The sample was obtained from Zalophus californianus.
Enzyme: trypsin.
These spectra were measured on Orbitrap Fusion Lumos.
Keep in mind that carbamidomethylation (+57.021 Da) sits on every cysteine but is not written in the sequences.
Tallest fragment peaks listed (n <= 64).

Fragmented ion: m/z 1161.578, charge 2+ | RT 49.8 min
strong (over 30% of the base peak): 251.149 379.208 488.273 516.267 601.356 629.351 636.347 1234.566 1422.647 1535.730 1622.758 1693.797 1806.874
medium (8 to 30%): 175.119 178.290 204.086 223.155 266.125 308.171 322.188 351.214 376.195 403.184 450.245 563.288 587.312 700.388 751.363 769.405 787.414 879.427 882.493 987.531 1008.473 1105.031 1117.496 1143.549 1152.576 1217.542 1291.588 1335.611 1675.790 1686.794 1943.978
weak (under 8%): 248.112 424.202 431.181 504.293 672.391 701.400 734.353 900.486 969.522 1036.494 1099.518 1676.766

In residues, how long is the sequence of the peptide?
21 amino acid residues.

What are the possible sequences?
1) IHGAHLASISTPEEQDFINSR (prob. 0.99)

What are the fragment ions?
  175.119 y(1)
  223.155 a(2)
  251.149 b(2)
  266.125 internal HGA
  308.171 b(3)
  322.188 internal AHL
  351.214 a(4)
  376.195 y(3)
  379.208 b(4)
  403.184 internal HGAH
  488.273 a(5)
  516.267 b(5)
  601.356 a(6)
  629.351 b(6)
  636.347 y(5)
  672.391 a(7)
  700.388 b(7)
  734.353 y(6)-NH3
  751.363 y(6)
  769.405 b(8)-H2O
  787.414 b(8)
  879.427 y(7)
  882.493 b(9)-H2O
  969.522 b(10)-H2O
  987.531 b(10)
  1008.473 y(8)
  1036.494 y(19)++
  1105.031 y(20)++
  1152.576 precursor-H2O++
  1217.542 y(10)-NH3
  1234.566 y(10)
  1335.611 y(11)
  1422.647 y(12)
  1535.730 y(13)
  1622.758 y(14)
  1675.790 y(15)-H2O
  1676.766 y(15)-NH3
  1686.794 b(16)
  1693.797 y(15)
  1806.874 y(16)